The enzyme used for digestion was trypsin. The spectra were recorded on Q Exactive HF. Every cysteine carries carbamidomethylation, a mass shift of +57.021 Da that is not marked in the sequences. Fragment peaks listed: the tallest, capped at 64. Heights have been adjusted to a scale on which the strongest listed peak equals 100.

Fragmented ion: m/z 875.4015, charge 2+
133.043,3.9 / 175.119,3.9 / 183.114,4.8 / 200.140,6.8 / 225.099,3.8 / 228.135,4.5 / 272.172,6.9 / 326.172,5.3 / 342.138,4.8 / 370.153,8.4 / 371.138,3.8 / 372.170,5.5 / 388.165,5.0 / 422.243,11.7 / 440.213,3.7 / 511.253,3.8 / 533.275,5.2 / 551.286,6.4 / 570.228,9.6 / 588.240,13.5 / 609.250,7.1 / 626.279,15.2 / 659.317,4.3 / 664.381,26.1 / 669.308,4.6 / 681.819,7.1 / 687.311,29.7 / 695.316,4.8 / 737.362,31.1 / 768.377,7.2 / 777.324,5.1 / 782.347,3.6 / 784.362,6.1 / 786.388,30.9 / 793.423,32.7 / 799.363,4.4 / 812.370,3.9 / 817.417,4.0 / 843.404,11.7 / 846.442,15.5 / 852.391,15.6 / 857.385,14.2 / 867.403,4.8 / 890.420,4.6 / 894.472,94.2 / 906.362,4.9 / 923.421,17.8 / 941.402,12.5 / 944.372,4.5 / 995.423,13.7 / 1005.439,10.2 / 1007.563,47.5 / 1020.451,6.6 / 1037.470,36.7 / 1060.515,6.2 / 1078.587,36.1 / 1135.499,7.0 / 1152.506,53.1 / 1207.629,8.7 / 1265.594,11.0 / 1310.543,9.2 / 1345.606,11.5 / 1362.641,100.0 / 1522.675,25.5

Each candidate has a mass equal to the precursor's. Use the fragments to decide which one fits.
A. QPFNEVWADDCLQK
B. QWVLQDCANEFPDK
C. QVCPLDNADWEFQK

QVCPLDNADWEFQK, option C.

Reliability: 0.99
Peak labels:
| m/z | ion |
|---|---|
| 1362.641 | y11 |
| 1152.506 | y9 |
| 1037.470 | y8 |
| 737.362 | y5 |
| 1522.675 | y12 |
| 923.421 | y7 |
| 852.391 | y6 |
| 626.279 | int. PLDNAD |
| 995.423 | b9-H2O |
| 422.243 | y3 |
| 1345.606 | y11-NH3 |
| 1265.594 | y10 |
| 1310.543 | b11-H2O |
| 370.153 | b3-H2O |
| 681.819 | y11++ |
| 200.140 | a2 |
| 1020.451 | y8-NH3 |
| 551.286 | y4 |
| 326.172 | int. PLD |
| 533.275 | y4-H2O |
| 388.165 | b3 |
| 695.316 | b6-H2O |
| 228.135 | b2 |
| 133.043 | immonium C(cam) |
| 371.138 | b3-NH3 |
| 511.253 | int. PLDNA |
| 440.213 | int. PLDN |
Likely interfering peptide: SHFSEVVGPDEGGDEALTEYQVVR (3+), giving y1 175.119, b2 225.099, b3 372.170, b5 588.240, y5 664.381, b6 687.311, y6 793.423, b8 843.404, y7 894.472, y8 1007.563, y9 1078.587, y10 1207.629